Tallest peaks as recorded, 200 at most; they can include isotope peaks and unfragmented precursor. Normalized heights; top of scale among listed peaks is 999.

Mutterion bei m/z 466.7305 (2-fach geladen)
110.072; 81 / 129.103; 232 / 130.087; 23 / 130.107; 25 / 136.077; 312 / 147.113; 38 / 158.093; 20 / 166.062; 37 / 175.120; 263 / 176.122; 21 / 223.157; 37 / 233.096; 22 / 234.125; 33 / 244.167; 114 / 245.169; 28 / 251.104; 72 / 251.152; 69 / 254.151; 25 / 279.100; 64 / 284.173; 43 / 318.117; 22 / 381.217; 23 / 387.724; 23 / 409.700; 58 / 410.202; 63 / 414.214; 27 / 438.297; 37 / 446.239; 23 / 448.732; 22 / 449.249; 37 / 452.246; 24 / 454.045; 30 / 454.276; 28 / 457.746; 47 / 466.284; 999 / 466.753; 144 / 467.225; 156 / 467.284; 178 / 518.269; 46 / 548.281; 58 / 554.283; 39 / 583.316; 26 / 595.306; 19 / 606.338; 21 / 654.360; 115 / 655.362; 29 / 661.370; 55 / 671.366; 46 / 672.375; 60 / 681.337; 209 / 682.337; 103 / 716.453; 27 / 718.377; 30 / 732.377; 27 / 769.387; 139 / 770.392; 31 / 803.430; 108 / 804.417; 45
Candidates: {"YDAEGLHK": 0.99}
Calculated mass: 931.4399 Da; Precursor error: +7.0 ppm; Share of listed intensity explained: 26%; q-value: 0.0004; From protein: Patatin/Phospholipase A2-related protein (DEACI_1109, A0A8S0XAY1); Observed mass: 931.446 Da; Order not fixed by the main ion series: A3-E4, G5-L6
Fragment ions: {"110.072": "immonium H", "129.103": "y1-H2O", "130.087": "y1-NH3", "130.107": "y1-H2O isotope", "136.077": "immonium Y", "147.113": "y1", "251.104": "a2", "279.100": "b2", "284.173": "y2", "454.276": "y4", "654.360": "y6", "655.362": "y6 isotope", "769.387": "y7", "770.392": "y7 isotope"}

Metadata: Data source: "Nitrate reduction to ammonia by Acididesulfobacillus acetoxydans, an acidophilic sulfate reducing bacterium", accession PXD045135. organism=Acididesulfobacillus acetoxydans. Conditions of this sample: strain: DSM 29876; material: cells; medium: anoxic basal medium with glycerol and yeast extract; time: mid-exponential phase; treatment: nitrate as electron acceptor (20 mM nitrate). Digest: trypsin. Spectra were acquired by HCD fragmentation; the instrument was Orbitrap Exploris 480.